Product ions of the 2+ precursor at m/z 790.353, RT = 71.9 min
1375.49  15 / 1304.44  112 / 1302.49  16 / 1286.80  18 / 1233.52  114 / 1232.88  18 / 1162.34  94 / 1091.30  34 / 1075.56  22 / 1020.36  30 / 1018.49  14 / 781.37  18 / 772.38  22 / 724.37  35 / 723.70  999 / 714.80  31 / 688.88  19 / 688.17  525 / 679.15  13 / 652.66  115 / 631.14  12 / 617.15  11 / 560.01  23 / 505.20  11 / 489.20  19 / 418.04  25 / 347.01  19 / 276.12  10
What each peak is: 1233.52 (b16+); 1304.44 (b17+); 1162.34 (b15+); 1091.30 (b14+); 1020.36 (b13+); 418.04 (y5+); 560.01 (y7+); 489.20 (y6+); 347.01 (y4+); 1375.49 (b18+); 631.14 (y8+)
Ranking:
- GGYGGLGGGSDAAAAAAAAD (prob. 0.50)
- GGYGGIGGGSDAAAAAAAAD (prob. 0.50)
Precursor neutral mass: 1578.691 Da

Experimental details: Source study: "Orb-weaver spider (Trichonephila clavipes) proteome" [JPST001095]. The sample under study is from Trichonephila clavipes. Conditions of this sample: material: dragline silk. Enzymatic digestion was performed using trypsin. Acquisition was done on LTQ Orbitrap. Low-resolution MS/MS; allow 0.5 m/z on fragment masses.